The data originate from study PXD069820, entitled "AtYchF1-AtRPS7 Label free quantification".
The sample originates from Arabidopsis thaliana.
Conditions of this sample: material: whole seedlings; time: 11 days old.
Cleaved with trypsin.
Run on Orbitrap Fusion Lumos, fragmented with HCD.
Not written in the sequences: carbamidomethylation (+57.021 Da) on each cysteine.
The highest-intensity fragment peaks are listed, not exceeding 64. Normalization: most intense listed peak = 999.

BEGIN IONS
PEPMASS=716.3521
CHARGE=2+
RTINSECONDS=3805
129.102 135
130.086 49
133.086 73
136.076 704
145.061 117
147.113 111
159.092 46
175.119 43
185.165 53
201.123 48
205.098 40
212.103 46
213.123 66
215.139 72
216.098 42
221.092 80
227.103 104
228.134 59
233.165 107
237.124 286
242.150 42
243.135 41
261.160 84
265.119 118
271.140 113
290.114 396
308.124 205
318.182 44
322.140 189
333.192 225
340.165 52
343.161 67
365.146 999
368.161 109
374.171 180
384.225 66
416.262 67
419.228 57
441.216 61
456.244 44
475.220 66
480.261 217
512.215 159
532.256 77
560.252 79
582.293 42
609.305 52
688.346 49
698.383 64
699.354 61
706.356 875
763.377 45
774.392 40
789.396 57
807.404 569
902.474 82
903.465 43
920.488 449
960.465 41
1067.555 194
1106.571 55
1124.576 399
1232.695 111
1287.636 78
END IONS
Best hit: [+43.0058]-TYGFLTPEFWK
Est. probability: 90%
Mass error: +1.8 ppm
Share of listed intensity explained: 78%
Cleavages seen: 10 of 10
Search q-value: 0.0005
Annotated peaks: 129.102 (y1-H2O) | 130.086 (y1-NH3) | 136.076 (Y immonium) | 145.061 (b1) | 147.113 (y1) | 159.092 (W immonium) | 205.098 (internal GF) | 215.139 (internal LT) | 221.092 (internal YG) | 227.103 (internal PE) | 233.165 (internal FL-CO) | 261.160 (internal FL) | 290.114 (b2-H2O) | 308.124 (b2) | 318.182 (internal GFL) | 333.192 (y2) | 365.146 (b3) | 368.161 (internal YGF) | 374.171 (internal PEF) | 419.228 (internal GFLT) | 475.220 (internal TPEF) | 480.261 (y3) | 512.215 (b4) | 560.252 (internal PEFW) | 609.305 (y4) | 688.346 (y5-H2O) | 706.356 (y5) | 789.396 (y6-H2O) | 807.404 (y6) | 902.474 (y7-H2O) | 903.465 (y7-NH3) | 920.488 (y7) | 1067.555 (y8) | 1106.571 (y9-H2O) | 1124.576 (y9) | 1287.636 (y10)